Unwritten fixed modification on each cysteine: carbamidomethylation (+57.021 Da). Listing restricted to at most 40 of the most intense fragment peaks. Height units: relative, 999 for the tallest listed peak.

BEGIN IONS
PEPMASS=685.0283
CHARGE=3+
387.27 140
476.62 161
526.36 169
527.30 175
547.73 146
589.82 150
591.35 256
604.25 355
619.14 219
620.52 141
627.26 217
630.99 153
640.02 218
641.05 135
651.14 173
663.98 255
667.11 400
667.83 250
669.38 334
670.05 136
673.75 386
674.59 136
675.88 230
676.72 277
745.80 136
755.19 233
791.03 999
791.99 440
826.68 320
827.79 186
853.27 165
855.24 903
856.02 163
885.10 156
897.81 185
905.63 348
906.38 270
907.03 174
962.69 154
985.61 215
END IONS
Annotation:
  669.38 y5
  791.03 y14 2+
  826.68 y15 2+ +A
  855.24 y16 2+ +G
  905.63 y17 2+ +T
  604.25 y17 3+
  526.36 y9 2+ or b7-H2O
Proposed sequence: GDATGAAESEIVVAIPLFHR
Confidence in the match: almost certain, 99%
Formula: C91H145N25O29; Theoretical neutral mass: 2052.0640 Da; Intensity explained: 33%; Precursor neutral mass: 2052.063 Da; Residues whose order the peaks leave open: G1-A3, A7-I15, P16-R20

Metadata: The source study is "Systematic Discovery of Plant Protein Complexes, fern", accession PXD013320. Sample source (organism): Ceratopteris richardii. Sample conditions: run type: fraction series; material: frond extract; extract: native extract, size exclusion chromatography. Protease for the digest: trypsin. MS instrument: Orbitrap Fusion. Fragment m/z values are accurate only to about 0.5.